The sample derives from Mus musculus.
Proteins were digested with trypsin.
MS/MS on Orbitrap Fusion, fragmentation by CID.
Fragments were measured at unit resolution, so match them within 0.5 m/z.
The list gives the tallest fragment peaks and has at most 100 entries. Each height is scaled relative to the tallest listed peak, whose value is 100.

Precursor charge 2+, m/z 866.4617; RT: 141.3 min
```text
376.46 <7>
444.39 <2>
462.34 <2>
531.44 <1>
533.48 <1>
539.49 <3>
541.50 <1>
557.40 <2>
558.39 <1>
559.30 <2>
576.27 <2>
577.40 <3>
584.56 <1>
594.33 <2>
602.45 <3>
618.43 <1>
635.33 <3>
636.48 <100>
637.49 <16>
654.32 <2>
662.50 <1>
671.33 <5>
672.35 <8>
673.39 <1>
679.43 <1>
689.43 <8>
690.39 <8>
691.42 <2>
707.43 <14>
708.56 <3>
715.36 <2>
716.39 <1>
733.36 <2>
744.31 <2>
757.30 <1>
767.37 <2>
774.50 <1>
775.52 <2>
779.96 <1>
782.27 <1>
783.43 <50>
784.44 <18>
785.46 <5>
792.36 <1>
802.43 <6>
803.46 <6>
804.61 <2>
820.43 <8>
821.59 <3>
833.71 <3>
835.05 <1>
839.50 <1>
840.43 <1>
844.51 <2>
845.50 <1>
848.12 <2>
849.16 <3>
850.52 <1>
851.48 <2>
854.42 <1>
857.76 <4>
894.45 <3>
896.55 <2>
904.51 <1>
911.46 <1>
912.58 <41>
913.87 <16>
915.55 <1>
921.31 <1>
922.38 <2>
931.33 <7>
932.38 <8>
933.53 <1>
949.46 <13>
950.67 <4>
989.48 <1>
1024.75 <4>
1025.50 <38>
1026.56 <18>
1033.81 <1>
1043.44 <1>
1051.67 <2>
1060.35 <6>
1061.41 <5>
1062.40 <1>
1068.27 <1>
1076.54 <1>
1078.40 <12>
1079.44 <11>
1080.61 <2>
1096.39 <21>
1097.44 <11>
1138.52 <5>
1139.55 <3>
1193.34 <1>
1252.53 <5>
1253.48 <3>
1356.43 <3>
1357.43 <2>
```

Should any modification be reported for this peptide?
Yes. The peptide carries the following: a TMT 6/10/11-plex tag on K13.

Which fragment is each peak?
  376.46 y1+
  539.49 y2+
  636.48 y3+
  783.43 y4+
  912.58 y5+
  1025.50 y6+
  707.43 b7+
  820.43 b8+
  949.46 b9+
  1096.39 b10+
  894.45 y5-H2O+
  462.34 b5-H2O+
  576.27 b6-H2O+
  689.43 b7-H2O+
  690.39 b7-NH3+
  802.43 b8-H2O+
  803.46 b8-NH3+
  931.33 b9-H2O+
  932.38 b9-NH3+
  1078.40 b10-H2O+
  637.49 y3+ isotope
  691.42 b7-NH3+ isotope
  708.56 b7+ isotope
  784.44 y4+ isotope
  804.61 b8-NH3+ isotope
  821.59 b8+ isotope
  933.53 b9-NH3+ isotope
  1026.56 y6+ isotope
  1097.44 b10+ isotope

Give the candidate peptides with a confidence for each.
SSASFNIIEFPYK[TMT6plex], 0.99